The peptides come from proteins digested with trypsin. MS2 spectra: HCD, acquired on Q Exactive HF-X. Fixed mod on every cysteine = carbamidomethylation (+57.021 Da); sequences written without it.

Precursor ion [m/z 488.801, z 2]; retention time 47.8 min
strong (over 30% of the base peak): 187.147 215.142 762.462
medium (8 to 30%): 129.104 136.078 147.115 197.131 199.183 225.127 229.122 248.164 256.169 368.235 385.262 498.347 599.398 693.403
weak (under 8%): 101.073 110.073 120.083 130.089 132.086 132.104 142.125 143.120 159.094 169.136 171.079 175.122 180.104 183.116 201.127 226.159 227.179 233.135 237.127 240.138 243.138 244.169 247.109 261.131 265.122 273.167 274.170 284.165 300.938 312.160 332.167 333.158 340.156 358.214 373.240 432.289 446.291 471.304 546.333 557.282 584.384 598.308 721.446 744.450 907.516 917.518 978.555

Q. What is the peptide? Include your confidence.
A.
1. TIYTIPIR (confident, 99%)

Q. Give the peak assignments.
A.
a2	187.147
y6	762.462
b2	215.142
b2-H2O	197.131
y5	599.398
y3	385.262
immonium Y	136.078
y3-NH3	368.235
y4	498.347
y1	175.122
y6-H2O	744.450
YT internal	265.122
YT-CO internal	237.127
YT-H2O internal	247.109

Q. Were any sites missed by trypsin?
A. Zero missed sites.

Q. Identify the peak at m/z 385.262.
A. m/z: 385.262 | Ion: y3 | Description: the last 3 residues (PIR), charge 1+